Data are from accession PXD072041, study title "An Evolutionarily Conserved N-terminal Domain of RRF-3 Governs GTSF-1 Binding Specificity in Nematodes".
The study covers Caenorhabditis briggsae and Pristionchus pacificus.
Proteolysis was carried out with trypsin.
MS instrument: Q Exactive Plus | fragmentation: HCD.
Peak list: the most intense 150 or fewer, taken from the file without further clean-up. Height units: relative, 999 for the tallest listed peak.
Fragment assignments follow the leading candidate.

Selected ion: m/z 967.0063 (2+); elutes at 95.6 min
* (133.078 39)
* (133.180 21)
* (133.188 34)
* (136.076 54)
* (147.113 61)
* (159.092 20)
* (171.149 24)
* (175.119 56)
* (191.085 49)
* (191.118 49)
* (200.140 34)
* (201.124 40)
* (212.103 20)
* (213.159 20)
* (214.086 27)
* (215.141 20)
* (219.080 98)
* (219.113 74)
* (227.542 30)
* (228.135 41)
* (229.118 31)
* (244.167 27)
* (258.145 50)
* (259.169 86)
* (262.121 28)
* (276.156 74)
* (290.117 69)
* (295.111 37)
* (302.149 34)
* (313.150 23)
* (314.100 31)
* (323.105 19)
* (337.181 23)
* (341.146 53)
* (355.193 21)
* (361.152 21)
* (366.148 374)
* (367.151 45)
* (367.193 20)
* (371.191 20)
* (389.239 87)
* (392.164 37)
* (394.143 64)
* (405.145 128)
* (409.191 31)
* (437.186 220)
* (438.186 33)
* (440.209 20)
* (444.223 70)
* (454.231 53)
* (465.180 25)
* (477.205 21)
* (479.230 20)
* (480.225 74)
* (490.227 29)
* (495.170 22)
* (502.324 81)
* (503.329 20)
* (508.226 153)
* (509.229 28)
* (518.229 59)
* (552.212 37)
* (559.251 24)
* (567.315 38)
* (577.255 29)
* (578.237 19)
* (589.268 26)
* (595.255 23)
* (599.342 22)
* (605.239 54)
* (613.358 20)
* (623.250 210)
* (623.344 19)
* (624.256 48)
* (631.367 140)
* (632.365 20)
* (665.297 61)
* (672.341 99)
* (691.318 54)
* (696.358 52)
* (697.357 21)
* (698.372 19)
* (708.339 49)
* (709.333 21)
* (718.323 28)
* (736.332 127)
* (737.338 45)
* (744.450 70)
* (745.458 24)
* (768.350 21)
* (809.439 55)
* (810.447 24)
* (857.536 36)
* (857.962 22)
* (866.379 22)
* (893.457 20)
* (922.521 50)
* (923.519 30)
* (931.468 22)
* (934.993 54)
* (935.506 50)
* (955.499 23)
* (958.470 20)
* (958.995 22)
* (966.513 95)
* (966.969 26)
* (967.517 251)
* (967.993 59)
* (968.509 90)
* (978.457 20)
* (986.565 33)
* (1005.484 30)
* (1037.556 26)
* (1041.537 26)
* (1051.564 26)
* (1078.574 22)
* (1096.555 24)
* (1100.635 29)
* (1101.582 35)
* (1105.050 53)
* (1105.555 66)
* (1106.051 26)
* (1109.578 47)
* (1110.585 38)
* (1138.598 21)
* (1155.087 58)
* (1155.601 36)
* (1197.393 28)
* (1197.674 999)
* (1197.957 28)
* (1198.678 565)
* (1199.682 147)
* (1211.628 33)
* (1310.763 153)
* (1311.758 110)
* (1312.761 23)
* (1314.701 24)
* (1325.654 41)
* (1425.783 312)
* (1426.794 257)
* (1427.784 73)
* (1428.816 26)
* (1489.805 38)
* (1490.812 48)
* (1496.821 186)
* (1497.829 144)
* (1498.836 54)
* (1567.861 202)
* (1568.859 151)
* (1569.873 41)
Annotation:
147.113 → y1 +K
276.156 → y2 +E
389.239 → y3 +L
502.324 → y4 +L
631.367 → y5 +E
744.450 → y6 +I
857.536 → y7 +L
1197.674 → y10 +PNE
599.342 → y10^2
1310.763 → y11 +L
1425.783 → y12 +D
1496.821 → y13 +A
1567.861 → y14 +A
219.113 → b2 +AF
366.148 → b3 +M[Oxidation]
437.186 → b4 +A
508.226 → b5 +A
623.250 → b6 +D
736.332 → b7 +L
258.145 → y2-18
613.358 → y5-18
302.149 → b3-64
444.223 → b5-64
559.251 → b6-64
605.239 → b6-18
672.341 → b7-64
718.323 → b7-18
191.118 → a2
409.191 → a4
480.225 → a5
595.255 → a6
708.339 → a7
191.085 → M[Oxidation]A-28 internal
201.124 → DL-28 internal
212.103 → PN internal
219.080 → M[Oxidation]A internal
229.118 → DL internal
290.117 → M[Oxidation]AA internal
295.111 → FM[Oxidation] internal
341.146 → PNE internal
371.191 → AADL internal
405.145 → M[Oxidation]AAD internal
454.231 → LPNE internal
567.315 → PNELI internal
696.358 → PNELIE internal
367.151 → b3 M+1
438.186 → b4 M+1
503.329 → y4 M+1
509.229 → b5 M+1
624.256 → b6 M+1
632.365 → y5 M+1
697.357 → PNELIE internal M+1
737.338 → b7 M+1
745.458 → y6 M+1
1198.678 → y10 M+1
1199.682 → y10 M+2
1311.758 → y11 M+1
1312.761 → y11 M+2
1426.794 → y12 M+1
1497.829 → y13 M+1
1498.836 → y13 M+2
1568.859 → y14 M+1
1569.873 → y14 M+2
Interpretation: AFM[Oxidation]AADLPNELIELLEK
Confidence: very high, 99%
Other possibilities: none found
Modifications: oxidation on M3
Elemental formula: C87H141N19O28S
Monoisotopic mass: 1931.9914 Da
Matched intensity: 67%
Bond coverage: 13 of 16
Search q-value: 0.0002
Neutral mass: 1931.998 Da